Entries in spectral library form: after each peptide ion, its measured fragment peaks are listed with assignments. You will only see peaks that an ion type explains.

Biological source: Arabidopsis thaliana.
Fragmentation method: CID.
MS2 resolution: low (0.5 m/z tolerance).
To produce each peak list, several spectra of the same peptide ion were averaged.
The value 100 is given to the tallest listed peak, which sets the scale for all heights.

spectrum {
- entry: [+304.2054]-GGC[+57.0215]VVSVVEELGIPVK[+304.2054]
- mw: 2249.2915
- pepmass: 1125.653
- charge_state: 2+
mass intensity label
451.4 17.1 y1
647.4 100.0 y3
648.5 15.5 y3+i
760.6 6.2 y4
777.4 18.7 b5
817.6 15.9 y5
818.6 4.1 y5+i
864.4 4.3 b6
930.7 8.7 y6
945.4 17.0 b7-H2O
963.5 8.4 b7
1059.6 9.8 y7
1060.6 5.2 y7+i
1062.5 12.7 b8
1063.5 6.2 b8+i
1191.7 10.9 b9
1287.8 12.5 y9
1320.7 16.2 b10
1321.7 10.8 b10+i
1433.7 24.1 b11
1434.8 7.8 b11+i
1474.0 13.2 y11
1475.0 5.0 y11+i
1490.8 35.9 b12
1491.8 22.7 b12+i
1575.8 11.5 a13
1603.8 95.6 b13
1604.9 47.9 b13+i
1800.1 7.3 b15
1801.1 4.2 b15+i
}
Confidence: high, 99%